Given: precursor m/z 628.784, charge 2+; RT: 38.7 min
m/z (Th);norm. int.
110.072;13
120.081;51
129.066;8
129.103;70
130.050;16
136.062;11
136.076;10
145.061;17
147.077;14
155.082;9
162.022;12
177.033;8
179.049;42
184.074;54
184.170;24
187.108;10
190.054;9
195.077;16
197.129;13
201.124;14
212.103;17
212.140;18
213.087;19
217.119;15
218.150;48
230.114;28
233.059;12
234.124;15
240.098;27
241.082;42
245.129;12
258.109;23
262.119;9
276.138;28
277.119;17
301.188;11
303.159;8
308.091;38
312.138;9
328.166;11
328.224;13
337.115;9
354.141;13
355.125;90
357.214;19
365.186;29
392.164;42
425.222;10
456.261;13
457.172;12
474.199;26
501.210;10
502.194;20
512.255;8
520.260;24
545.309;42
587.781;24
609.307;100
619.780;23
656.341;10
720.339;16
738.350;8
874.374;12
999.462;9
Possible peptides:
1) QENFEPFM[+15.9949]KA (99%)
Modified residues: oxidation on M8
Elemental formula: C56H81N13O18S
Monoisotopic mass: 1255.5543 Da
Matched intensity: 55%
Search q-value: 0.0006
Species: Mus musculus
Precursor neutral mass: 1255.553 Da
Residues whose order the peaks leave open: Q1-E2, N3-F4, K9-A10
Assigned peaks:
| m/z | ion |
|---|---|
| 609.31 | y5 |
| 355.13 | b3-NH3 |
| 120.08 | immonium F |
| 218.15 | y2 |
| 241.08 | b2-NH3 |
| 545.31 | y5-CH4SO |
| 392.16 | PFM[+15.9949] internal |
| 365.19 | y3 |
| 276.14 | M[+15.9949]K internal |
| 230.11 | a2 |
| 240.10 | b2-H2O |
| 520.26 | PFM[+15.9949]K internal |
| 619.78 | prec-H2O(2+) |
| 258.11 | b2 |
| 502.19 | b4-NH3 |
| 277.12 | FE internal |
| 720.34 | y6-H2O |
| 234.12 | NF-CO internal |
| 201.12 | y2-NH3 |
| 354.14 | b3-H2O |
| 874.37 | b7-H2O |
| 245.13 | PF internal |
| 301.19 | y3-CH4SO |
| 501.21 | b4-H2O |
| 262.12 | NF internal |
| 999.46 | y8 |
| 512.26 | y4 |
| 738.35 | y6 |

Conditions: Species sampled: Mus musculus. These are peptides measured without any protease digest. Ion dissociation was performed by HCD.